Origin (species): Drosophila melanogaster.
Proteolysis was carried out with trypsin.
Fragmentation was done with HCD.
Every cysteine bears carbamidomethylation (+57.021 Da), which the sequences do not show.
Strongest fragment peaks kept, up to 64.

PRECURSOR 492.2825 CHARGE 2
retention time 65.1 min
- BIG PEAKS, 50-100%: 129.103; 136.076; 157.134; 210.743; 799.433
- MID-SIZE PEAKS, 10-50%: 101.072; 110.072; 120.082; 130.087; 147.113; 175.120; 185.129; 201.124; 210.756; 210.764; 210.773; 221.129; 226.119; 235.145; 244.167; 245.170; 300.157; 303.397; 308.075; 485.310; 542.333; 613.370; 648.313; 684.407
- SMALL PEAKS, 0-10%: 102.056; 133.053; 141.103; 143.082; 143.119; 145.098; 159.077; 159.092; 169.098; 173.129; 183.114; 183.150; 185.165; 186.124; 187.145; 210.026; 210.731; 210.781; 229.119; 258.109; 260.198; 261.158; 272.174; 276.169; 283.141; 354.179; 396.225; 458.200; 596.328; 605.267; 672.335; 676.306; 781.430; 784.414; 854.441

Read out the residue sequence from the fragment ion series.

For precursor m/z 492.2825 and charge 2+: neutral mass 982.550 Da.

y-ion series, C-terminus onward, starting at 19.018 (water plus a proton):
y1 147.113: +128.095 = K
y2 260.198: +113.085 = L/I
y4 485.310: +225.112 = a gap that may be P + Q (this step gives no order)
y5 542.333: +57.023 = G
y6 613.370: +71.037 = A
y7 684.407: +71.037 = A
y8 799.433: +115.026 = D
MH+ minus the last y ion: 184.12 = a gap that may be A + L/I (this step gives no order)

b series, N-terminal residue first, counted from a proton (1.007):
b2 185.129: +184.122 = a gap that may be A + L/I (this step gives no order)
b3 300.157: +115.028 = D

Together the steps give [184.122]DAAG[225.112]LK, with each open stretch written as its mass. Leu and Ile weigh the same, so both are written L.

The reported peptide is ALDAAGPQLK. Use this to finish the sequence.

AL weighs 184.121, for the gap of 184.122.
PQ weighs 225.111, for the gap of 225.112.
The peptide's calculated mass is 982.545 Da.

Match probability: 99%
Fragment assignments: 101.072 (immonium Q), 129.103 (y1-H2O), 130.087 (y1-NH3), 147.113 (y1), 157.134 (a2), 185.129 (b2), 226.119 (int(AGP)), 258.109 (int(DAA)), 260.198 (y2), 283.141 (int(GPQ)), 300.157 (b3), 354.179 (int(AGPQ)), 396.225 (int(GPQL)), 485.310 (y4), 542.333 (y5), 613.370 (y6), 684.407 (y7), 781.430 (y8-H2O), 799.433 (y8)